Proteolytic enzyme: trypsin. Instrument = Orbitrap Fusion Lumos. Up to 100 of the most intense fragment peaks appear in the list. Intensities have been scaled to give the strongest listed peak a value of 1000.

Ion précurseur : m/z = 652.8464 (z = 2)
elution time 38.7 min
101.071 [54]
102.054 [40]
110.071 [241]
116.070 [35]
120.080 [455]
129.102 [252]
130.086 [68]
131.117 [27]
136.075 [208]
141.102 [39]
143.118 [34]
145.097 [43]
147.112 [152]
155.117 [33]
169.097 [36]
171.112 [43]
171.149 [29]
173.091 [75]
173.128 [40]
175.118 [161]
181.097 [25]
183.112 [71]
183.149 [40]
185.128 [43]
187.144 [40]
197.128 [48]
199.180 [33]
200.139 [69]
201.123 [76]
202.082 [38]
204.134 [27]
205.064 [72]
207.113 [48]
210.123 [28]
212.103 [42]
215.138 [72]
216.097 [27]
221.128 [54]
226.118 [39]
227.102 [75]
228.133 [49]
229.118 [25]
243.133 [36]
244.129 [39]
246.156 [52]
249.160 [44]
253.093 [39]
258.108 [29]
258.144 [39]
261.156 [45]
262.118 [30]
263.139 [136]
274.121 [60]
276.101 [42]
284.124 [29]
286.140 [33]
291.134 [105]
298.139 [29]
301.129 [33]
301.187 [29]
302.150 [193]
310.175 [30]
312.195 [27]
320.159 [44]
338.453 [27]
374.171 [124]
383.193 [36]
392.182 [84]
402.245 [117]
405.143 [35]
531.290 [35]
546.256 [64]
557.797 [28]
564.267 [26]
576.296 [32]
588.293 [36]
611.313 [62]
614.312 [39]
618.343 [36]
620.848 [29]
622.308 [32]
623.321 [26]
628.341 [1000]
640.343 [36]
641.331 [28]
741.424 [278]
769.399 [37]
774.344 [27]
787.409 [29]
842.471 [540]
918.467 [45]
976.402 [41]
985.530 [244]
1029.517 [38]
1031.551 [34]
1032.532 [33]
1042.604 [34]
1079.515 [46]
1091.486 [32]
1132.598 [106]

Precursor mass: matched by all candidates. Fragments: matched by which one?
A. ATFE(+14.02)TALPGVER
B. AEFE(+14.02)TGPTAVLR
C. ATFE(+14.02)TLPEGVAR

Pick C, ATFE(+14.02)TLPEGVAR. Looking at matched b and y ions, we get 8 for A, 1 for B and 12 for C.

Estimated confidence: high
Interpreted peaks: y6 = 628.34, y8 = 842.47, immonium F = 120.08, y7 = 741.42, y9 = 985.53, b3-H2O = 302.15, y1 = 175.12, internal FE(+14.02)-CO = 263.14, internal TFE(+14.02)-H2O = 374.17, y4 = 402.25, y10 = 1132.60, internal FE(+14.02) = 291.13, internal TFE(+14.02) = 392.18, internal PE = 227.10, b2 = 173.09, internal TL = 215.14, b5-H2O = 546.26, y6-NH3 = 611.31, y2 = 246.16, internal GVA = 228.13, internal TL-H2O = 197.13, b3 = 320.16, internal VA = 171.11, a2 = 145.10, immonium E = 102.05, internal TL-CO = 187.14, internal PEGV = 383.19, y5 = 531.29, internal VA-CO = 143.12, internal EGV = 286.14, internal PEG = 284.12, y10-H2O++ = 557.80, b5 = 564.27